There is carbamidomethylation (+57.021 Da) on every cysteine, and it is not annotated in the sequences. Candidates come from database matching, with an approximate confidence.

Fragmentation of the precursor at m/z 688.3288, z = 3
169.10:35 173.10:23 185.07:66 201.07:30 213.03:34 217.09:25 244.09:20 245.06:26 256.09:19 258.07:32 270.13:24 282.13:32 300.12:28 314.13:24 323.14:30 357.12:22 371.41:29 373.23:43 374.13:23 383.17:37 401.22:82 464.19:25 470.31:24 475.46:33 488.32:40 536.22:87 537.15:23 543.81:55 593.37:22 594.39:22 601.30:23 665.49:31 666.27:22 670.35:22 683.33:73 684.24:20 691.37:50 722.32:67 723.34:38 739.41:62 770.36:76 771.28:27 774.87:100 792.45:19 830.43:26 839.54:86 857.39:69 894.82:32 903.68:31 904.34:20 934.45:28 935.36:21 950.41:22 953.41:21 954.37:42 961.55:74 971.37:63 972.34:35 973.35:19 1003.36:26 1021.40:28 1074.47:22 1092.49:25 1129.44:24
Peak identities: y1 at 185.07; y3 at 373.23; b4 at 464.19; y4 at 536.22; y4 13C at 537.15; b5 at 593.37; y5 at 683.33; y5 13C at 684.24; b6 at 722.32; b6 13C at 723.34; y6 at 770.36; y6 13C at 771.28; y7 at 857.39; b8 at 934.45; b8 13C at 935.36; y8-H2O at 953.41; y8 at 971.37; y8 13C at 972.34; b9 at 1021.40; b10-H2O at 1074.47; b10 at 1092.49; y10 at 1129.44
Leading candidate: K[+8.0142]LDVEEPDSANSSFYSTR[+10.0083] 0.99
Modifications: a heavy SILAC label on K1 and a heavy SILAC label on R18; Elemental formula: C75[13C]12H133N17[15N]6O34; Mass error: +1.7 ppm; Intensity explained: 38%; Bonds covered: 12 of 17; Organism: Homo sapiens; Precursor neutral mass: 2061.965 Da; Stretches of unproven order: K1-V4, P7-D8, S16-T17

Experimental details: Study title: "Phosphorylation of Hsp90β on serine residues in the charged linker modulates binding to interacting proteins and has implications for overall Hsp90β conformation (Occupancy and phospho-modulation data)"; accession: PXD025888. The sample was obtained from Homo sapiens. Data were collected on Orbitrap Fusion. Low-resolution MS/MS; allow 0.5 m/z on fragment masses.